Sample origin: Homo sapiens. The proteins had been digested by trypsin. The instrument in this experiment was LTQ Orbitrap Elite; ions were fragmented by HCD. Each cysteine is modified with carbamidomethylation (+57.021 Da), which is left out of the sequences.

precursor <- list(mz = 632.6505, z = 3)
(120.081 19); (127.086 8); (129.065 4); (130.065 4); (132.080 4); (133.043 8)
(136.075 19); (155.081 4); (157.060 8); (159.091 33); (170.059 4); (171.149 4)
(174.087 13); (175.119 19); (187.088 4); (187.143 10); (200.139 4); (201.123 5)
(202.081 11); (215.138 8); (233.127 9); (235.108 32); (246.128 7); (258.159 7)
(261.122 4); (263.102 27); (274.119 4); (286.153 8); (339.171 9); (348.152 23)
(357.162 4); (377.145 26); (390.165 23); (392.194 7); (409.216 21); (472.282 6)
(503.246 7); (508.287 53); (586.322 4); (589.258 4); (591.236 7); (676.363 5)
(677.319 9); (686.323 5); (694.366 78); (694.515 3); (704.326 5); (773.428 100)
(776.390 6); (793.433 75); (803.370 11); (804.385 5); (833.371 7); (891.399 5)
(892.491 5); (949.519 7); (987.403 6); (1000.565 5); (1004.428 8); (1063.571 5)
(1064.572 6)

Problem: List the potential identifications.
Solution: NSPYEIENGVVWVSFR 0.99

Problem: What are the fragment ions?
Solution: [(694.37, "y5+"), (793.43, "y6+"), (508.29, "y4+"), (159.09, "immonium W"), (235.11, "internal SF"), (390.17, "internal PYE"), (348.15, "internal SPY"), (409.22, "y3+"), (120.08, "immonium F"), (175.12, "y1+"), (136.08, "immonium Y"), (174.09, "a2+"), (202.08, "b2+"), (233.13, "internal PY-CO"), (339.17, "y5-NH3++"), (286.15, "internal VW"), (1004.43, "b9+"), (591.24, "b5+"), (258.16, "internal VW-CO"), (392.19, "y3-NH3+"), (949.52, "y8+"), (833.37, "b7+"), (503.25, "internal PYEI"), (987.40, "b9-NH3+"), (1064.57, "y9+ 13C"), (676.36, "y5-H2O+"), (1063.57, "y9+"), (704.33, "b6+"), (892.49, "y7+"), (686.32, "b6-H2O+"), (261.12, "internal PY")]

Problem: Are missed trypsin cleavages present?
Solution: Missed cleavages: none.